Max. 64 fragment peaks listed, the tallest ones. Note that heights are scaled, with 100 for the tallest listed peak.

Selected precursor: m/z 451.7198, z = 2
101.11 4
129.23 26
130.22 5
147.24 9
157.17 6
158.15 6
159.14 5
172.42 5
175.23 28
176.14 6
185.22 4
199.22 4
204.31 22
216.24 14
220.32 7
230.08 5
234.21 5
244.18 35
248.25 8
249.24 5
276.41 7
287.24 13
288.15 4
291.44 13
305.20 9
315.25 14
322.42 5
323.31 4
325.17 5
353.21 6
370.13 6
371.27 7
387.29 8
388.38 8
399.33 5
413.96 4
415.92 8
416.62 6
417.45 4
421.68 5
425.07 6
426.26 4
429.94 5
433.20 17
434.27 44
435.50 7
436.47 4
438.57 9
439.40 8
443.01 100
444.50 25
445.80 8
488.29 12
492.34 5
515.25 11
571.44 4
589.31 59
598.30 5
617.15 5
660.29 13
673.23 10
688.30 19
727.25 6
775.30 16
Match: QTGTAGPDR, confident
Mods: none
Chemical formula: C35H59N13O15
Theoretical neutral mass: 901.4254 Da
Error: -0.3 ppm
Explained intensity: 33%
Bonds covered: 6 of 8
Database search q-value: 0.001
From protein: Thymocyte nuclear protein 1 (Thyn1, Q91YJ3)
Organism: Mus musculus
Marked peaks: 443.01 -> prec-H2O++; 175.23 -> y1; 444.50 -> y4; 287.24 -> b3; 488.29 -> a6; 515.25 -> y5; 673.23 -> y7; 388.38 -> b4; 387.29 -> y3; 371.27 -> b4-NH3; 158.15 -> y1-NH3; 157.17 -> y1-H2O; 230.08 -> b2; 598.30 -> y6-H2O; 101.11 -> a1

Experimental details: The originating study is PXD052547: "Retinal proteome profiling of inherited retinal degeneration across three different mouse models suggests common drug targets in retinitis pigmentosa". Organism: Mus musculus. Sample details: material: retina; genotype: RhoP23H/WT heterozygous; health: retinitis pigmentosa model (autosomal dominant). Digestion was done with trypsin. Data were collected with HCD fragmentation on Orbitrap Fusion Lumos. Expect fragment mass errors of up to 0.5 m/z.